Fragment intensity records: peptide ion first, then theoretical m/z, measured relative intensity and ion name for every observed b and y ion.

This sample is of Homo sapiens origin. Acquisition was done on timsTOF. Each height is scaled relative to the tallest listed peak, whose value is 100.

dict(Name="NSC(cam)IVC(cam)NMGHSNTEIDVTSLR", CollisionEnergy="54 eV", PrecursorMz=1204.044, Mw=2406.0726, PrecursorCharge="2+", masses=[375.235, 574.265, 575.351, 690.378, 803.462, 1234.627, 1428.708], heights=[62, 67, 83, 100, 33, 50, 17], annotation=["y3", "b5", "y5", "y6", "y7", "y11", "y13"])

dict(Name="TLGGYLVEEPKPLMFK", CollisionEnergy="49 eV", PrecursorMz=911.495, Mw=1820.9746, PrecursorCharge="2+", masses=[272.160, 294.181, 329.182, 425.222, 492.245, 605.329, 635.359, 704.398, 763.453, 833.440, 860.506, 1118.591, 1217.660, 1330.744, 1493.807], heights=[86, 44, 81, 86, 91, 62, 12, 45, 30, 100, 90, 64, 69, 13, 57], annotation=["b3", "y2", "b4", "y3", "b5", "b6", "y5", "b7", "y6", "b8", "y7", "y9", "y10", "y11", "y12"])

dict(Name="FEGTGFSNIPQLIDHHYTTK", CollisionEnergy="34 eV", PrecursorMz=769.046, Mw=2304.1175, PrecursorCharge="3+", masses=[649.330, 676.852, 733.394, 786.389, 790.415, 833.931, 901.416, 907.465, 935.976, 978.966, 1015.010, 1080.013, 1127.584, 1255.643, 1352.696], heights=[39, 58, 18, 7, 100, 64, 85, 41, 51, 58, 87, 35, 32, 59, 36], annotation=["y5", "y11++", "y12++", "y6", "y13++", "y14++", "y7", "y15++", "y16++", "b17++", "y18++", "b19++", "y9", "y10", "y11"])

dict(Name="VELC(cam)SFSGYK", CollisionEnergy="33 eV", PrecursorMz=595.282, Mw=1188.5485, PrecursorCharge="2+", masses=[229.118, 310.176, 342.202, 367.198, 454.230, 502.233, 589.265, 601.298, 688.330, 848.361, 880.387, 961.445, 1090.487], heights=[14, 6, 13, 18, 22, 8, 5, 21, 59, 100, 4, 73, 19], annotation=["b2", "y2", "b3", "y3", "y4", "b4", "b5", "y5", "y6", "y7", "b8", "y8", "y9"])

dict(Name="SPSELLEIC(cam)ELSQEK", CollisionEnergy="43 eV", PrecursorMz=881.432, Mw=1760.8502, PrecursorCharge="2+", masses=[401.167, 404.214, 491.246, 514.251, 627.335, 733.373, 756.377, 869.461, 893.403, 1006.487, 1135.530, 1248.614, 1358.651, 1361.698, 1490.741], heights=[62, 67, 47, 78, 70, 62, 18, 100, 42, 42, 56, 82, 18, 15, 51], annotation=["b4", "y3", "y4", "b5", "b6", "y6", "b7", "b8", "y7", "y8", "y9", "y10", "b12", "y11", "y12"])

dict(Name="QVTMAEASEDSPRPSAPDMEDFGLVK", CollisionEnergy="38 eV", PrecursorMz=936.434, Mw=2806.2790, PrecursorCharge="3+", masses=[228.134, 329.182, 460.222, 531.260, 563.355, 703.337, 731.339, 793.859, 829.378, 829.914, 873.430, 930.943, 935.418, 938.465, 947.414, 1038.981, 1139.021, 1174.539, 1240.059, 1290.583], heights=[81, 84, 30, 71, 50, 31, 73, 100, 50, 89, 60, 37, 91, 80, 83, 53, 51, 50, 33, 43], annotation=["b2", "b3", "b4", "b5", "y5", "y13++", "b7", "b15++", "b16++", "y15++", "y16++", "y17++", "b18++", "y8", "b9", "y19++", "y21++", "y22++", "y23++", "y24++"])

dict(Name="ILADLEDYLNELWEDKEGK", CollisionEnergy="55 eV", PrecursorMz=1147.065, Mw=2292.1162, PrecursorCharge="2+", masses=[298.213, 413.239, 461.272, 576.299, 655.366, 705.341, 770.393, 891.421, 933.456, 1004.505, 1247.590, 1289.626], heights=[32, 100, 53, 42, 52, 57, 6, 41, 48, 34, 15, 13], annotation=["b3", "b4", "y4", "y5", "b6", "y6", "b7", "y7", "b8", "y8", "y10", "b11"])

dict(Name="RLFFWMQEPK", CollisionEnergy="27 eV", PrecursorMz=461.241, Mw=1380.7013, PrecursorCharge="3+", masses=[270.192, 373.208, 417.261, 501.267, 564.329, 632.307, 750.409, 818.387], heights=[32, 37, 85, 58, 100, 60, 49, 14], annotation=["b2", "y3", "b3", "y4", "b4", "y5", "b5", "y6"])

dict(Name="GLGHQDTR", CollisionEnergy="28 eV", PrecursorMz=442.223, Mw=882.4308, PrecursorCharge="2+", masses=[276.167, 391.194, 519.252, 608.279, 656.311, 713.333], heights=[100, 42, 87, 59, 57, 48], annotation=["y2", "y3", "y4", "b6", "y5", "y6"])

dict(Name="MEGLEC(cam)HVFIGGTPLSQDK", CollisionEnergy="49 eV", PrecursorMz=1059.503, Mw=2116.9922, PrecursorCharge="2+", masses=[477.230, 560.238, 687.367, 788.415, 845.436, 857.328, 902.458, 956.396, 1015.542, 1162.610, 1216.549, 1431.640], heights=[53, 57, 78, 100, 89, 74, 31, 55, 54, 61, 86, 47], annotation=["y4", "b5", "y6", "y7", "y8", "b7", "y9", "b8", "y10", "y11", "b10", "b13"])

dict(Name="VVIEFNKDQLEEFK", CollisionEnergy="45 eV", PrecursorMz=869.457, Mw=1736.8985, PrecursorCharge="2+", masses=[294.181, 423.224, 441.271, 588.339, 793.409, 908.436, 1036.531, 1150.574, 1315.689], heights=[49, 100, 83, 62, 71, 50, 48, 63, 50], annotation=["y2", "y3", "b4", "b5", "y6", "y7", "y8", "y9", "b11"])

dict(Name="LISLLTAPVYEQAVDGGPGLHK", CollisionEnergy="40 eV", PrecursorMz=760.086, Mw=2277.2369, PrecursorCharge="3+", masses=[227.175, 284.172, 314.207, 390.704, 397.256, 427.292, 454.277, 540.376, 551.330, 608.352, 641.423, 665.373, 685.839, 712.460, 735.373, 780.400, 783.899, 809.513, 819.418, 869.942, 879.468, 908.582, 926.484, 950.505, 1026.542, 1078.564, 1207.607, 1370.670, 1566.791], heights=[86, 35, 50, 41, 34, 47, 30, 29, 48, 18, 41, 50, 44, 44, 33, 50, 100, 14, 48, 40, 30, 12, 53, 50, 47, 34, 13, 22, 7], annotation=["b2", "y2", "b3", "y8++", "y3", "b4", "y4", "b5", "y5", "y6", "b6", "y7", "y13++", "b7", "y14++", "y8", "y15++", "b8", "y16++", "y17++", "y9", "b9", "y18++", "y10", "y20++", "y11", "y12", "y13", "y15"])